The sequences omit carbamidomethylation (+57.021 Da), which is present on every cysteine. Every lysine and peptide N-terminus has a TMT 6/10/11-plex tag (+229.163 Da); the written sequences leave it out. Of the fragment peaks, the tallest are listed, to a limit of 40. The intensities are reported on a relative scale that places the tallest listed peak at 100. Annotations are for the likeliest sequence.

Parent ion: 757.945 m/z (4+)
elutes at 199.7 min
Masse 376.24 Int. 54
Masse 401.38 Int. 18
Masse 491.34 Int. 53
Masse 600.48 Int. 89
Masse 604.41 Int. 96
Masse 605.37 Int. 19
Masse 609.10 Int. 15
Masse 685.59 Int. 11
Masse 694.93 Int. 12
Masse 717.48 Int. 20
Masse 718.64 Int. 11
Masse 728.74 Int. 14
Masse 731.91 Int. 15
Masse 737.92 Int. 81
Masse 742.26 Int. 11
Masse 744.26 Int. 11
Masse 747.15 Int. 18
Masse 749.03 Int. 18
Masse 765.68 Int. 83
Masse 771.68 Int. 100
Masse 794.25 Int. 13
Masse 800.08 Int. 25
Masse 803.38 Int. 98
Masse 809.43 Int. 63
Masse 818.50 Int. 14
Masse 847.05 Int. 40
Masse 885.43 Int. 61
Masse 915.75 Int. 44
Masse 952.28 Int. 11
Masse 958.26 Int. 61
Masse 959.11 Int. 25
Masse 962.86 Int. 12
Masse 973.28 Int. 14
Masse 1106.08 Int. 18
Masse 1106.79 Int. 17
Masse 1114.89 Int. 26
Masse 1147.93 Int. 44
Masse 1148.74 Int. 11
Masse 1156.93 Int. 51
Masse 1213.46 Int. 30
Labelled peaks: y1 at 376.24; b3 2+ at 401.38; y2 at 491.34; b6 2+ at 600.48; y3 at 604.41; y3 M+1 at 605.37; b12 3+ at 609.10; b8 2+ at 685.59; b15 3+ at 694.93; y4 at 717.48; y4 M+1 at 718.64; b16 3+ at 737.92; b17 3+ at 771.68; b18 3+ at 809.43; y5 at 818.50; b19 3+ at 847.05; b20 3+ at 885.43; y15 2+ at 915.75; b13 2+ at 962.86; y16 2+ at 973.28; y18 2+ at 1114.89; b17 2+ at 1156.93; b18 2+ at 1213.46
Best candidate: TKLPWDAVGRLEVGTETIIDK, 99%
Intensity explained: 65% | Protein: Hydroxymethylglutaryl-CoA synthase, mitochondrial (Hmgcs2, P22791) | Position in protein: 117-137 | Taxon: Rattus norvegicus | Order taken from the database: T1-L3, P4-W5, A7-V8, G9-E12, G14-T15

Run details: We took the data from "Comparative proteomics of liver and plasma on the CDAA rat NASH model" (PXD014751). The sample under study is from Rattus norvegicus. Conditions of this sample: strain: Han Wistar (RjHan:WI); time: 12 weeks on diet; diet: CDAA and CSAA animals mixed in one TMT plex. The digesting enzyme was trypsin. Measured on Orbitrap Fusion Lumos (CID). Fragment tolerance: 0.5 m/z.